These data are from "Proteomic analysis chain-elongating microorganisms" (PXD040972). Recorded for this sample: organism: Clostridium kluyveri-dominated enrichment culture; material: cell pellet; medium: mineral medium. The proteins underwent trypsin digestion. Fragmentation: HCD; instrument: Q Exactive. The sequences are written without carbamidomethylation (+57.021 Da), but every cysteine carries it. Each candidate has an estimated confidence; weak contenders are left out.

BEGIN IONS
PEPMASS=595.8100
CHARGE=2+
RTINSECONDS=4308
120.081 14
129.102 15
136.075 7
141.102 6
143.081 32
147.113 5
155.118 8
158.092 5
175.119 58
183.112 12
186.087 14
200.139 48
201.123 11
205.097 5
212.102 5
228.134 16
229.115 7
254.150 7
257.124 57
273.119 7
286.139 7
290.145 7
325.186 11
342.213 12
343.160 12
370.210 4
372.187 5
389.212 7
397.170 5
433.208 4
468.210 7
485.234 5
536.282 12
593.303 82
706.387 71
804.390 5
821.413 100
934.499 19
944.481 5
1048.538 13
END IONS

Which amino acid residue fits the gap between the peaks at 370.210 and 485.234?
Here the gap is 115.024, a match for aspartate (D) with its residue mass of 115.027.

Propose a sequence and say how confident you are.
AANIDIGFVDR (0.99)

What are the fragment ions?
175.119: y1, 290.145: y2, 389.212: y3, 536.282: y4, 593.303: y5, 706.387: y6, 821.413: y7, 934.499: y8, 1048.538: y9, 143.081: b2, 257.124: b3, 370.210: b4, 485.234: b5, 158.092: y1-NH3, 273.119: y2-NH3, 372.187: y3-NH3, 804.390: y7-NH3, 468.210: b5-NH3, 342.213: a4, 186.087: int. AN, 200.139: int. NI-CO, 205.097: int. GF, 228.134: int. NI, 286.139: int. DIG, 343.160: int. NID, 433.208: int. DIGF, 120.081: imm. F

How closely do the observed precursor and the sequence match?
By calculation the m/z is 595.8118, which means an error of -3.1 ppm.

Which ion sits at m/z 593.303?
The ion y5 gives the peak at m/z 593.303; it corresponds to the last 5 residues (GFVDR), charge 1+.

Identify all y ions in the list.
y1, y2, y3, y4, y5, y6, y7, y8 and y9.

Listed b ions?
b2, b3, b4 and b5.